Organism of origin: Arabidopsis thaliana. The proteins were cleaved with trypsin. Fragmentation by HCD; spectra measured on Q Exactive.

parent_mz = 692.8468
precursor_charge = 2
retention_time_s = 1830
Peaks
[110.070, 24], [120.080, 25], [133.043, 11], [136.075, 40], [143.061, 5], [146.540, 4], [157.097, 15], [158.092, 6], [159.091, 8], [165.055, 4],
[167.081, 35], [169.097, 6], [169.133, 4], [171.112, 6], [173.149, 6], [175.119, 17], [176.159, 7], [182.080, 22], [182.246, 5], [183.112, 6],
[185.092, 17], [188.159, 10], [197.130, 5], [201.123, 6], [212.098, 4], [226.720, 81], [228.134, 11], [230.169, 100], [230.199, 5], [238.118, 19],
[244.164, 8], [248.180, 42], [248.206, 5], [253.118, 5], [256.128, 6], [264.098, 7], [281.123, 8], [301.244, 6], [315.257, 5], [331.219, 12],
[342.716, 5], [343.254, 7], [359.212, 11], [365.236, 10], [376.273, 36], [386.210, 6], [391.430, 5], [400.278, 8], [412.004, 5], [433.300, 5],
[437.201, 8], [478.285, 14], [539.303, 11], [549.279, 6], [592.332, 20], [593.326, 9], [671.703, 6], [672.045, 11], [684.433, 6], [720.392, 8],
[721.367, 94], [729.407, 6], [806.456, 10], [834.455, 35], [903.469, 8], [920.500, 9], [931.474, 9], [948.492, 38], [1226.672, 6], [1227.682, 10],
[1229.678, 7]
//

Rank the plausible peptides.
[TMT6plex]-TFNELNPSAY
Confidence: confident, 99%

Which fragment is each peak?
120.080 = imm(F), 136.075 = imm(Y), 182.080 = y1, 230.169 = whole tag, 238.118 = int PSA-H2O, 253.118 = y2, 256.128 = int PSA, 331.219 = b1, 437.201 = y4, 478.285 = b2, 592.332 = b3, 593.326 = b3 isotope, 721.367 = b4, 806.456 = a5, 834.455 = b5, 920.500 = a6, 931.474 = b6-NH3, 948.492 = b6

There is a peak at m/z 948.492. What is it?
The m/z 948.492 peak is b6, meaning the first 6 residues (TFNELN), charge 1+.

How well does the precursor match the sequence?
The calculated m/z is 692.8509, so the error is -6.0 ppm.

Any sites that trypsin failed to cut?
None present.